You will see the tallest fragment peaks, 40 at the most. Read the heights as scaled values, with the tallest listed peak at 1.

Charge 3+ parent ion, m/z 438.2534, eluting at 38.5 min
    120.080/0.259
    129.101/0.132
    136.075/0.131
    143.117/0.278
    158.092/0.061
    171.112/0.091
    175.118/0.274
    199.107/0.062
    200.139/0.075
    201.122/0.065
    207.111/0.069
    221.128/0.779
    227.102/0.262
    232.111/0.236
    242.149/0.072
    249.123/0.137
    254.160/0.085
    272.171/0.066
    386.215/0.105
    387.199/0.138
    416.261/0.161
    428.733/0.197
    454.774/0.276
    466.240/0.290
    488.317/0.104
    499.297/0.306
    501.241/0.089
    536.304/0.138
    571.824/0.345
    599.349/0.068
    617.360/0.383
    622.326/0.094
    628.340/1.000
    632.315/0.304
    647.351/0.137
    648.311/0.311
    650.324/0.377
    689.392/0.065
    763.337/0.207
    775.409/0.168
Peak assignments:
175.118  y1 +R
416.261  y3 +QL
454.774  y8++
536.304  y9++ +Y
571.824  y10++ +A
171.112  b2 +GL
242.149  b3 +A
158.092  y1-NH3
387.199  b4-H2O
143.117  a2
136.075  imm. Y
Matches:
  GLAYPARPAQLR, 0.90
Modified residues: none
Elemental formula: C59H97N19O15
Share of listed intensity explained: 23%
Organism: Homo sapiens
Order taken from the database: G1-L2, P5-A9, Q10-L11

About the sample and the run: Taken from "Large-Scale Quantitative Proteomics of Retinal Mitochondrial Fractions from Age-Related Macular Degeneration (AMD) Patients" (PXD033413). Material from Homo sapiens was analysed. Sample conditions: material: retinal pigment epithelium, organelle-enriched fraction; clinical group: no AMD (Minnesota Grading System stage 1). The enzyme used for digestion was trypsin. Source instrument: Orbitrap Fusion Lumos.